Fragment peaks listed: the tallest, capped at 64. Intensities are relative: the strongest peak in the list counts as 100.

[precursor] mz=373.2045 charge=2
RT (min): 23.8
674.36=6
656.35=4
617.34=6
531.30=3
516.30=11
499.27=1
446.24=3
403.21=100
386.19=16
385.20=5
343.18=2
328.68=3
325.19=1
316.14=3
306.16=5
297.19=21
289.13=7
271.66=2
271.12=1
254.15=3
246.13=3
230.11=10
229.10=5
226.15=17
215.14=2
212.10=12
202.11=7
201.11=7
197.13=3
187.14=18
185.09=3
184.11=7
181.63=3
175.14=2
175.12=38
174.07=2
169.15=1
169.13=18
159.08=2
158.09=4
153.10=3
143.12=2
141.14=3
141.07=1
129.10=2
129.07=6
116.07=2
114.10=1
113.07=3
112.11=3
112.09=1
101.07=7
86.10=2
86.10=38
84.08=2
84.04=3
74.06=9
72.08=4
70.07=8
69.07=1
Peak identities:
  403.21 y3+
  86.10 immonium L/I
  175.12 y1+
  187.14 internal-TI-CO
  386.19 y3-NH3+
  212.10 b3-H2O+
  516.30 y4+
  230.11 b3+
  74.06 immonium T
  70.07 immonium P
  289.13 y2-NH3+
  101.07 a2+
  201.11 internal-PM-CO
  129.07 b2+
  674.36 y6+
  617.34 y5+
  229.10 internal-PM
  306.16 y2+
  385.20 y3-H2O+
  158.09 y1-NH3+
  656.35 y6-H2O+
  328.68 y6-H2O++
  197.13 internal-TI-H2O
  159.08 internal-GT
  215.14 internal-TI
  499.27 y4-NH3+
  141.07 internal-GT-H2O
  112.09 immonium R-NH3
  325.19 b4-H2O+
Proposed peptide: AGTIPMR (confidence 0.99)
Modifications: none | Molecular formula: C31H56N10O9S | Calculated mass: 744.3952 Da | Share of listed intensity explained: 72% | Bonds covered: 6 of 6 | Precursor neutral mass: 744.394 Da | Residues the ladder does not order: none

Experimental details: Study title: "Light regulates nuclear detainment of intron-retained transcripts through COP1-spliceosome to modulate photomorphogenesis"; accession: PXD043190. organism=Arabidopsis thaliana. Conditions of this sample: genotype: DCS3 overexpression (HA tag); treatment: immunoprecipitation bait DCS3 (HA tag). Cleaved with trypsin. Instrument used: Orbitrap Fusion. Fragmentation used: HCD.